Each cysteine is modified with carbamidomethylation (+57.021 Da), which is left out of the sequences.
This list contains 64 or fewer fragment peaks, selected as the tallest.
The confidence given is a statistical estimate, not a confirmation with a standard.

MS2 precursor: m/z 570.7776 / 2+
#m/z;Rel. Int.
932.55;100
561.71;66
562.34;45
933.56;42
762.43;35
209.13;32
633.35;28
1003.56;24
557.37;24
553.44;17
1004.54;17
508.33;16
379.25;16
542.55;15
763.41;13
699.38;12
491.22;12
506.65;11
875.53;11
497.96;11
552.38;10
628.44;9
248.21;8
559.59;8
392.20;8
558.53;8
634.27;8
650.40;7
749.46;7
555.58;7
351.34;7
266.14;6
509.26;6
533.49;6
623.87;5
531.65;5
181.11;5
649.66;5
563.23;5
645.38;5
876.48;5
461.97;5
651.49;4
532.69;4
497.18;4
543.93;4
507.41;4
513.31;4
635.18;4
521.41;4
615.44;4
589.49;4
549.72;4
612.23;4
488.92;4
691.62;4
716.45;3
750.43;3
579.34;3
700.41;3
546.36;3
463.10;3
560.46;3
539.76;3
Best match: HAGLEAAVCGR (99%)
Modified residues: only the fixed ones
Explained intensity: 69%
Bonds covered: 8 of 10
Peak annotations: 181.11 is a2+, 209.13 is b2+, 248.21 is b3-H2O+, 266.14 is b3+, 351.34 is a4+, 379.25 is b4+, 392.20 is y3+, 491.22 is y4+, 508.33 is b5+, 509.26 is b5+ M+1, 561.71 is p-H2O++, 562.34 is y5+, 563.23 is y5+ M+1, 579.34 is b6+, 633.35 is y6+, 634.27 is y6+ M+1, 650.40 is b7+, 749.46 is b8+, 750.43 is b8+ M+1, 762.43 is y7+, 763.41 is y7+ M+1, 875.53 is y8+, 876.48 is y8+ M+1, 932.55 is y9+, 933.56 is y9+ M+1, 1003.56 is y10+, 1004.54 is y10+ M+1

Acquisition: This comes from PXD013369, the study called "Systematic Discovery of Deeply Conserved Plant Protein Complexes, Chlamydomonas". Source species: Chlamydomonas reinhardtii. Experimental condition: run type: fraction series; strain: UTEX 2337 (cell wall-less); material: whole cells; extract: nuclear extract (CelLytic PN kit); method: size exclusion fractionation (BioSep-SEC-s4000), Orbitrap Fusion; fraction: 34. Peptides were generated by digestion with trypsin. Fragment tolerance: 0.5 m/z.